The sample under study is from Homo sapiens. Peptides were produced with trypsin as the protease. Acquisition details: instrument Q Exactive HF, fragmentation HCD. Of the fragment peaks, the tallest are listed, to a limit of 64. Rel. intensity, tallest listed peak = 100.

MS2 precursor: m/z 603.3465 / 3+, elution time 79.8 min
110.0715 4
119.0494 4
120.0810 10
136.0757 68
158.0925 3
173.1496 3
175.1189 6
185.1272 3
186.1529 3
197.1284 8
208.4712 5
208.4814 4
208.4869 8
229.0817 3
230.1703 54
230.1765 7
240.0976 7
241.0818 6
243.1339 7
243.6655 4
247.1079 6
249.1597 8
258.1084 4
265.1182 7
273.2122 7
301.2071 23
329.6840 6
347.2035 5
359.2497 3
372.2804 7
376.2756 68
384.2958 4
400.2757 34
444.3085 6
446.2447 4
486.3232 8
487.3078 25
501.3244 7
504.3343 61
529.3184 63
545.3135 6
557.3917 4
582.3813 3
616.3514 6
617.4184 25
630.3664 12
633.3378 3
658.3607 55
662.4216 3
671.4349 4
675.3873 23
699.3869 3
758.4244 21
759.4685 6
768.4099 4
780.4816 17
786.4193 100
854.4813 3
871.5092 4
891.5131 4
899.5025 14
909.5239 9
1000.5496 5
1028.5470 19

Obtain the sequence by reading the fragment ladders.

In neutral form, the 3+ precursor at m/z 603.3465 has a mass of 1807.018 Da.

y ladder as read from the C-terminus, with water plus a proton (19.018) as the base:
y1 376.2756: +357.2578 = K(+229.16)
y2 504.3343: +128.0587 = Q
y3 617.4184: +113.0841 = L/I
y4 780.4816: +163.0632 = Y
y5 909.5239: +129.0423 = E
Step from the last y ion to MH+: 898.50 = an unread stretch

b series read N-terminus first; origin at a proton (1.007):
b1 301.2071: +300.1998 = A with the terminal +229.16
b2 400.2757: +99.0686 = V
b3 529.3184: +129.0427 = E
b4 658.3607: +129.0423 = E
b5 786.4193: +128.0586 = Q
b6 899.5025: +113.0832 = L/I
b7 1028.5470: +129.0445 = E

Match: [+229.1629]-AVEEQIEYLQK[+229.1629], calculated mass 1807.013 Da. Telling L from I takes more than these masses.

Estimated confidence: 0.99
Peak identities: y1 (376.2756); y2 (504.3343); y3 (617.4184); y4 (780.4816); y5 (909.5239); b1 (301.2071); b2 (400.2757); b3 (529.3184); b4 (658.3607); b5 (786.4193); b6 (899.5025); b7 (1028.5470); y1-NH3 (359.2497); y2-H2O (486.3232); y2-NH3 (487.3078); y5-H2O (891.5131); b5-H2O (768.4099); a1 (273.2122); a2 (372.2804); a3 (501.3244); a4 (630.3664); a5 (758.4244); a6 (871.5092); a7 (1000.5496); EQ-H2O internal (240.0976); IE internal (243.1339); EQ internal (258.1084); imm Y (136.0757); whole tag (230.1703)